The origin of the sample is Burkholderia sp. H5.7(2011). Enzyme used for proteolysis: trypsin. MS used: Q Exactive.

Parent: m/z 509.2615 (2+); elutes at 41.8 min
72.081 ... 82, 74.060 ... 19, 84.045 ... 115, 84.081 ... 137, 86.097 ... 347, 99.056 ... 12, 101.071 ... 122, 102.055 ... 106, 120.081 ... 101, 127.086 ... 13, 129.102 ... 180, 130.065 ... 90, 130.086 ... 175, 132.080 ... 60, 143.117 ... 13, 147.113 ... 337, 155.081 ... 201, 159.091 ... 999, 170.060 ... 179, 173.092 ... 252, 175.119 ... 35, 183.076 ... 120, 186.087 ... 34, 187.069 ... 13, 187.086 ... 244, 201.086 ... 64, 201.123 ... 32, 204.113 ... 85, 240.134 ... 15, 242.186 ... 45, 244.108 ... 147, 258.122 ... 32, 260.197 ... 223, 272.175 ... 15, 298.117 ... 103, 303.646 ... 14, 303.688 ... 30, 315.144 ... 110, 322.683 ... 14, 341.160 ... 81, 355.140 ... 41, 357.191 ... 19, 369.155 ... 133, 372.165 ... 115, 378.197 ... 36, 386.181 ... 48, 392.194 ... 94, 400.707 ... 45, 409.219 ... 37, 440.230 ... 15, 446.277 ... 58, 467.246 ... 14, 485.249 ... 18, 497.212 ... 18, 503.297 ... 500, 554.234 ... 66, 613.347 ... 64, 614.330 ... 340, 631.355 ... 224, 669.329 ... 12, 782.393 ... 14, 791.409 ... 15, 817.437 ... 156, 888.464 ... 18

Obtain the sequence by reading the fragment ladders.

Precursor m/z 509.2615 at 2+ works out to 1016.508 Da neutral mass.

y series, read from the C-terminus, beginning at water plus a proton (19.018):
y1 147.113: +128.095 = K
y2 260.197: +113.084 = L/I
y3 446.277: +186.080 = W
y4 503.297: +57.020 = G
y5 631.355: +128.058 = Q
y6 817.437: +186.082 = W
y7 888.464: +71.027 = A
Between the last y ion and the whole peptide (MH+): 129.05 = E

matched_peptide = EAWQGWLK; calculated_mass = 1016.508 Da. Note that the steps do not separate L from I.

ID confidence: near certain
Fragment annotation: 84.045 [immonium E-H2O], 84.081 [immonium K-NH3], 86.097 [immonium L/I], 101.071 [immonium Q], 102.055 [a1], 129.102 [y1-H2O], 130.086 [y1-NH3], 147.113 [y1], 159.091 [immonium W], 173.092 [a2], 183.076 [b2-H2O], 186.087 [QG internal], 201.086 [b2], 242.186 [y2-H2O], 244.108 [GW internal], 258.122 [AW internal], 260.197 [y2], 315.144 [WQ internal], 357.191 [GWL internal], 369.155 [b3-H2O], 372.165 [WQG internal], 386.181 [AWQ internal], 400.707 [y6-NH3++], 409.219 [y6++], 446.277 [y3], 485.249 [QGWL internal], 497.212 [b4-H2O], 503.297 [y4], 554.234 [b5-H2O], 614.330 [y5-NH3], 631.355 [y5], 817.437 [y6], 888.464 [y7]